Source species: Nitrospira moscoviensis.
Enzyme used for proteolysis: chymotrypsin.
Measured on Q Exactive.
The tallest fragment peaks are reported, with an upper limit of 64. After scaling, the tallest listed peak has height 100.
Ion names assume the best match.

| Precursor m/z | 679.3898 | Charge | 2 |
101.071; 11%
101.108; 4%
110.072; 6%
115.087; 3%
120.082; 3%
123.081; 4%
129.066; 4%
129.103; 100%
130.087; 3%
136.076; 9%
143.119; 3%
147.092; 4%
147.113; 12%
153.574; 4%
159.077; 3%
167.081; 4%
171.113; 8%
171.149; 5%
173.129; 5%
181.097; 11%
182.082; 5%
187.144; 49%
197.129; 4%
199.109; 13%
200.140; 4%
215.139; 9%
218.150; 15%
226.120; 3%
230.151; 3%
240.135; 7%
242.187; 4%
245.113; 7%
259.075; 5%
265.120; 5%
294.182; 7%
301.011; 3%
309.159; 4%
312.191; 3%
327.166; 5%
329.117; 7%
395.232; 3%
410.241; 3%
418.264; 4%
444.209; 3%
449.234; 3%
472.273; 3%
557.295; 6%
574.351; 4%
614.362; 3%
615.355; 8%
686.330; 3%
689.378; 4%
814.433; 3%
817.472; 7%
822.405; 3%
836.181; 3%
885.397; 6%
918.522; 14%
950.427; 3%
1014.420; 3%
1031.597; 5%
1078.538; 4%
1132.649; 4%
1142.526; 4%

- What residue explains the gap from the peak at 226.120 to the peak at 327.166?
  The gap amounts to 101.046; the matching residue is threonine (T) at residue mass 101.048.

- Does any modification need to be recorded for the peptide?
  No.

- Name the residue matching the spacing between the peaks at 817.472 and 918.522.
  Delta = 101.050; match: threonine (T) (residue mass 101.048).

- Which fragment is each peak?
  101.071: a2+
101.108: imm. K
129.066: b2+
129.103: y1-H2O+
130.087: y1-NH3+
147.113: y1+
200.140: y2-H2O+
218.150: y2+
226.120: b3+
294.182: PTI-H2O internal
309.159: b4-H2O+
312.191: PTI internal
327.166: b4+
418.264: y4+
574.351: y6+
615.355: y12++
689.378: y7+
817.472: y8+
918.522: y9+
1031.597: y10+
1132.649: y11+

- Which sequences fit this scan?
  GAPTITKDGVTVAK - 99%

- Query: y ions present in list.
  y1, y2, y4, y6, y7, y8, y9, y10, y11 and y12.